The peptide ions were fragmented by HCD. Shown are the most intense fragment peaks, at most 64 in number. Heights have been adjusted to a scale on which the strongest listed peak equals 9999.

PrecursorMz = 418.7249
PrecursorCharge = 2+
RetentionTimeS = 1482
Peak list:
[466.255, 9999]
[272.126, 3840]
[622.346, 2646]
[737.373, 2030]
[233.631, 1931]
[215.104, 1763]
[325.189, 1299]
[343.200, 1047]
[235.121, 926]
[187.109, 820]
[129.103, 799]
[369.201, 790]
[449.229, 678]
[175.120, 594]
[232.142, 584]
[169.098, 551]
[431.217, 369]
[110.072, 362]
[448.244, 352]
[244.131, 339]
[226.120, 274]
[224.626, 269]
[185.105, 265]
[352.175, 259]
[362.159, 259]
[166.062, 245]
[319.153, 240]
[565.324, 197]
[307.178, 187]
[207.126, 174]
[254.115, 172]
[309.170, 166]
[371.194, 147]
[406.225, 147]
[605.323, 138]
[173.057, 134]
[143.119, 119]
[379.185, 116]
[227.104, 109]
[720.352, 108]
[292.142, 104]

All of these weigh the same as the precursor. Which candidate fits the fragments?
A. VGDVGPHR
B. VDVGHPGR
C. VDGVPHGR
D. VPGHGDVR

VDGVPHGR, candidate C.

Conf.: near certain, 99%
Fragment annotation:
- H immonium, 110.072
- DG internal, 173.057
- y1+, 175.120
- a2+, 187.109
- PH-CO internal, 207.126
- b2+, 215.104
- y2+, 232.142
- y4++, 233.631
- PH internal, 235.121
- a3+, 244.131
- b3-H2O+, 254.115
- b3+, 272.126
- PHG internal, 292.142
- a4+, 343.200
- y3-NH3+, 352.175
- y3+, 369.201
- b4+, 371.194
- y4-H2O+, 448.244
- y4-NH3+, 449.229
- y4+, 466.255
- y5+, 565.324
- y6-NH3+, 605.323
- y6+, 622.346
- y7-NH3+, 720.352
- y7+, 737.373